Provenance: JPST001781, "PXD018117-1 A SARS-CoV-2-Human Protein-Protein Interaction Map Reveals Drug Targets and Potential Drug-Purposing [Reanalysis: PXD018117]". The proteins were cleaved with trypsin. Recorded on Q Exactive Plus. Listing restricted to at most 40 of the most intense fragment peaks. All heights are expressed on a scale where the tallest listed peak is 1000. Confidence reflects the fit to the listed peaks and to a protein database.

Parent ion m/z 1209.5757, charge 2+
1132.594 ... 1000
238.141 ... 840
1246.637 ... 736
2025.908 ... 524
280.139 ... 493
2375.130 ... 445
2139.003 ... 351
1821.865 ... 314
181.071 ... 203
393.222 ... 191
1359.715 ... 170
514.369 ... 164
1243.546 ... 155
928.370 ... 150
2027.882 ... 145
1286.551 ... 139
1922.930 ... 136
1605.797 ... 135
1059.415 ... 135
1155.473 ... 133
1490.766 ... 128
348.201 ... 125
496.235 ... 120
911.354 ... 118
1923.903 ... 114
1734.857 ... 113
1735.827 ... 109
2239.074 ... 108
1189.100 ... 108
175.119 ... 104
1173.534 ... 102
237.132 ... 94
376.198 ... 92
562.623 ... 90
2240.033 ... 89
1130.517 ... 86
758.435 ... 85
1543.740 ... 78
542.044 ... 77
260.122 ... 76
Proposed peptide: HVVC[Carbamidomethyl]TSEDMLNPNYEDLLIR
Certainty: confident
PTMs: carbamidomethylation on C4
Matched intensity: 43%
Backbone bonds with an ion: 12 of 19
Order not shown by the fragments: H1-V2, V3-C4, P12-Y14, E15-D16
Assigned peaks: 175.12 is y1; 514.37 is y4; 758.44 is y6; 1132.59 is y9; 1246.64 is y10; 1359.72 is y11; 1490.77 is y12; 1605.80 is y13; 1734.86 is y14; 1821.87 is y15; 1922.93 is y16; 237.13 is b2; 496.24 is b4; 928.37 is b8; 1059.42 is b9; 1286.55 is b11